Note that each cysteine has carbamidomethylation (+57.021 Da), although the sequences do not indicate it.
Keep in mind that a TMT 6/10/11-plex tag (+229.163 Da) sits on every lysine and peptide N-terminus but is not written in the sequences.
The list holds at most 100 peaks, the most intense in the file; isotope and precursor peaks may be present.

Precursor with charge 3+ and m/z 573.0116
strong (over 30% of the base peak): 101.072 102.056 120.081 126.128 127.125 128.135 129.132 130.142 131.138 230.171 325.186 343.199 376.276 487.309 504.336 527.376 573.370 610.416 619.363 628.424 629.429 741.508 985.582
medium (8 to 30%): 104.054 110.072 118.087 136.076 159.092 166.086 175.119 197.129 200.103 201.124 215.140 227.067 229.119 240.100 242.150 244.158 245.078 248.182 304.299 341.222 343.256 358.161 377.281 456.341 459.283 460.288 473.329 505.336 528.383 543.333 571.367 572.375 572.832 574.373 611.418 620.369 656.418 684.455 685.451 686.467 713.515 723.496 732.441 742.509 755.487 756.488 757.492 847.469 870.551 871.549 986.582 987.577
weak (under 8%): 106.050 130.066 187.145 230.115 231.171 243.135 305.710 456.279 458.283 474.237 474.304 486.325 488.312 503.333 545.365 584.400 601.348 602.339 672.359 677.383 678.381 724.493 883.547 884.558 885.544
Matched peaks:
* 376.276 = y1 +K
* 504.336 = y2 +Q
* 619.363 = y3 +D
* 732.441 = y4 +L
* 847.469 = y5 +D
* 343.256 = b1 +I
* 456.341 = b2 +L
* 527.376 = b3 +A
* 628.424 = b4 +T
* 741.508 = b5 +I
* 870.551 = b6 +E
* 985.582 = b7 +D
* 486.325 = y2-H2O
* 487.309 = y2-NH3
* 244.158 = y2-NH3(2+)
* 601.348 = y3-H2O
* 602.339 = y3-NH3
* 610.416 = b4-H2O
* 723.496 = b5-H2O
* 713.515 = a5
* 187.145 = internal TI-CO
* 197.129 = internal TI-H2O
* 201.124 = internal DL-CO
* 215.140 = internal TI
* 227.067 = internal ED-H2O
* 229.119 = internal DL
* 243.135 = internal IE
* 245.078 = internal ED
* 358.161 = internal IED
* 101.072 = Imm-Q
* 102.056 = Imm-E
* 230.171 = whole tag
* 126.128 = tag reporter
* 127.125 = tag reporter
* 128.135 = tag reporter
* 129.132 = tag reporter
* 130.142 = tag reporter
* 131.138 = tag reporter
* 377.281 = y1 M+1
* 488.312 = y2-NH3 M+1
* 505.336 = y2 M+1
* 528.383 = b3 M+1
* 611.418 = b4-H2O M+1
* 620.369 = y3 M+1
* 629.429 = b4 M+1
* 724.493 = b5-H2O M+1
* 742.509 = b5 M+1
* 871.549 = b6 M+1
* 986.582 = b7 M+1
* 987.577 = b7 M+2
Candidate peptides:
#1 ILATIEDLDQK (near certain, 99%)
Modifications: only the fixed ones; Elemental formula: C71[13C]8H135N15[15N]2O24; Theoretical neutral mass: 1716.0075 Da; Error: +3.2 ppm; Backbone bonds with an ion: 10 of 10; Protein's organism: Rattus norvegicus; Precursor neutral mass: 1716.013 Da; Residues whose order the peaks leave open: none

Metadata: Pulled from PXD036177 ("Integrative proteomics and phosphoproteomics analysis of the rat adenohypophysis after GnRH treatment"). The analysed material came from Rattus norvegicus. Protease: trypsin. MS2 spectra: HCD, acquired on Q Exactive HF.